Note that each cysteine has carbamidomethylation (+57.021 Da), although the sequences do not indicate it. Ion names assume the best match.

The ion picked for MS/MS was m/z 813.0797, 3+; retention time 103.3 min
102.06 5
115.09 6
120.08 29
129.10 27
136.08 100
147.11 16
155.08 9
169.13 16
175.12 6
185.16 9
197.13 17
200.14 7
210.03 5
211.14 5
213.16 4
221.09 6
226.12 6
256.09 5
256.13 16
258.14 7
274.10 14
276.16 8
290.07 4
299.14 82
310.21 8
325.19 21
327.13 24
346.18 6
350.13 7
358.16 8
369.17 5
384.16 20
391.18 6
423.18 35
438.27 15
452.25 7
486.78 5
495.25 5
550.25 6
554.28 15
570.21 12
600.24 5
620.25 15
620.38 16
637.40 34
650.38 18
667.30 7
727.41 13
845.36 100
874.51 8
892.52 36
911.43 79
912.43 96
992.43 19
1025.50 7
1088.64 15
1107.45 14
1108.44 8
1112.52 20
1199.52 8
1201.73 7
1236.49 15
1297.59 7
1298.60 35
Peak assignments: 147.11 [y(1) +K]; 276.16 [y(2) +E]; 391.18 [y(3) +D]; 620.25 [y(5) +ND]; 845.36 [y(7) +PQ]; 423.18 [y(7)(2+)]; 992.43 [y(8) +F]; 1107.45 [y(9) +D]; 1236.49 [y(10) +E]; 200.14 [b(2) +KA]; 637.40 [b(6)]; 892.52 [b(9) +PGT]; 1088.64 [b(11) +PV]; 1201.73 [b(12) +L]; 129.10 [y(1)-18]; 258.14 [y(2)-18]; 197.13 [b(4)-17(2+)]; 620.38 [b(6)-17]; 874.51 [b(9)-18]; 486.78 [b(10)-17(2+)]; 256.13 [internal PGT]; 310.21 [internal PVL]; 325.19 [internal PLN]; 358.16 [internal LED]; 438.27 [internal PLNI]; 452.25 [internal PGTPV]; 554.28 [internal PVLED]; 570.21 [internal PQNDD]; 102.06 [immonium E]; 120.08 [immonium F]
Interpretation: KAPLNIPGTPVLEDFPQNDDEK
P(correct): 99%
Elemental formula: C108H169N27O37
Monoisotopic mass: 2436.2173 Da
Precursor error: +0.0 ppm
Bond coverage: 12 of 21
Protein: Condensin complex subunit 2 (NCAPH, Q15003)
Residues: 41-62
Species: Homo sapiens
Precursor neutral mass: 2436.217 Da
Probable second peptide in the scan: YYGESLPFGDNSFK [z=2] - 327.13 [b(2)]; 384.16 [b(3)]; 495.25 [y(4)]; 667.30 [y(6)]; 911.43 [y(8)]

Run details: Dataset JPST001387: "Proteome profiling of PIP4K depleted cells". Origin (species): Homo sapiens. Experimental condition: strain: U2OS; material: cells. The digestion used trypsin. Spectra were acquired on Q Exactive.